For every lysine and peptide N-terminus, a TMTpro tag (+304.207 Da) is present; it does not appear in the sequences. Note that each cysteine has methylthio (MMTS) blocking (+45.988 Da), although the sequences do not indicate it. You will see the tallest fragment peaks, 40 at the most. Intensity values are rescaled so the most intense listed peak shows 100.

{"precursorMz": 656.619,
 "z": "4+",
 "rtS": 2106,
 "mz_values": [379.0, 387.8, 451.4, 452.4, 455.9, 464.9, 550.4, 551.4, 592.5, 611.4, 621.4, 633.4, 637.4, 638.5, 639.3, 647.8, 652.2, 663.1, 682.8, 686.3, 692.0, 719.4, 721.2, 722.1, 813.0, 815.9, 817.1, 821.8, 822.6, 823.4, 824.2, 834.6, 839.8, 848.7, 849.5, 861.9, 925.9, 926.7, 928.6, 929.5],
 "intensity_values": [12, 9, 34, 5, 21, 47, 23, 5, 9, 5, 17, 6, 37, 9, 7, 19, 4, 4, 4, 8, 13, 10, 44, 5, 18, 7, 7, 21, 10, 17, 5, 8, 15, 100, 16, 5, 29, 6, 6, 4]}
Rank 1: GQQQRPLEAQPSAPGHSVK (confidence 99%)
Intensity explained: 66%; Backbone bonds with an ion: 7 of 18; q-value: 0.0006; Protein match: Myocardin-related transcription factor B (MRTFB, Q9ULH7); Residues: 597-615; Taxon: Homo sapiens; Observed mass: 2622.447 Da; Order not fixed by the main ion series: G1-E8, A9-Q10, P11-A13, P14-G15
Peak annotations: b(13)++ 848.7; y(6)++ 464.9; b(10)++ 721.2; y(3) 637.4; y(1) 451.4; b(15)++ 925.9; y(2) 550.4; y(13)++ or b(12)++ 813.0; b(8)++ 621.4; y(11)++ 692.0; y(9)++ 592.5; y(4)++ 387.8; y(3) iso1 638.5; y(6) 928.6; y(2) iso1 551.4; y(1) iso1 452.4; parent-H2O++++ 652.2; y(6) iso1 929.5

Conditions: The sample was obtained from Homo sapiens. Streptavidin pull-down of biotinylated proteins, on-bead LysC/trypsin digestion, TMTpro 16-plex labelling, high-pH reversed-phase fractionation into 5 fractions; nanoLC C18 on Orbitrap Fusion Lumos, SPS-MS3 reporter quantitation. Recorded for this sample: strain: neuroblastoma cell line expressing inducible ALK-BirA*; material: cells; extract: streptavidin pull-down of biotinylated proteins. Proteolytic enzyme: trypsin. How were the spectra acquired? On Orbitrap Fusion Lumos, using CID. Fragment masses are of low resolution, good to about 0.5 m/z.